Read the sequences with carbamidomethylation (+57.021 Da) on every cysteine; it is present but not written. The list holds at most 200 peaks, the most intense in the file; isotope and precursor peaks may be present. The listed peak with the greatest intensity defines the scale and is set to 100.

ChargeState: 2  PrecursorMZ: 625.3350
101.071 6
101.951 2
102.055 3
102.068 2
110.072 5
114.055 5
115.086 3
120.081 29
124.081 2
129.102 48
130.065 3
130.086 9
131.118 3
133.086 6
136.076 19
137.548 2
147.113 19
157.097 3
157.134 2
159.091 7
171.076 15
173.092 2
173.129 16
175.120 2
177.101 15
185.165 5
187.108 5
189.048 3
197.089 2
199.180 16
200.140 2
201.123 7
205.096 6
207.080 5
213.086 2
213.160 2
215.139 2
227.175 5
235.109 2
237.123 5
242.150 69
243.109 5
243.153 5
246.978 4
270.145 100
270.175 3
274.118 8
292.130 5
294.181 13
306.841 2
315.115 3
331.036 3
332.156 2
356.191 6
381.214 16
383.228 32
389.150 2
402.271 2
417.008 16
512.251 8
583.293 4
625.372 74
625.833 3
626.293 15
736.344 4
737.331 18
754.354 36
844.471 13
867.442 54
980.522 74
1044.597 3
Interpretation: (ac)-AGVLIQNMSFK (confident, 99%)
Modified residues: acetylation on the N-terminus; Monoisotopic mass: 1248.6536 Da; Matched intensity: 67%; Bond coverage: 9 of 10; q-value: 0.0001; Protein: Galectin (lgals2a, Q6TGN5); Position in protein: 2-12; Taxon: Danio rerio; Order not shown by the fragments: Q6-N7
Interpreted peaks:
ion	m/z
y1 +K	147.113
y2 +F	294.181
y3 +S	381.214
y4 +M	512.251
y6 +QN	754.354
y7 +I	867.442
y8 +L	980.522
b1 +(ac)-A	114.055
b2 +G	171.076
b3 +V	270.145
b4 +L	383.228
y1-H2O	129.102
y1-NH3	130.086
y6-H2O	736.344
y6-NH3	737.331
a3	242.150
internal-GV	157.097
internal-VL-CO	185.165
internal-LI-CO	199.180
internal-VL	213.160
internal-LI	227.175
internal-SF	235.109
internal-QN	243.109
internal-IQN	356.191
imm(Q)	101.071
imm(F)	120.081
a3+i	243.153

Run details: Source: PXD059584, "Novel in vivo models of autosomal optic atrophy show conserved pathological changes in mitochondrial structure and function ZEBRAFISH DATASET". Source organism: Danio rerio. Sample details: material: larval heads. Digestion was done with trypsin. The instrument in this experiment was Q Exactive. Where isotope peaks gave a fragment's charge, it was converted to its singly charged m/z.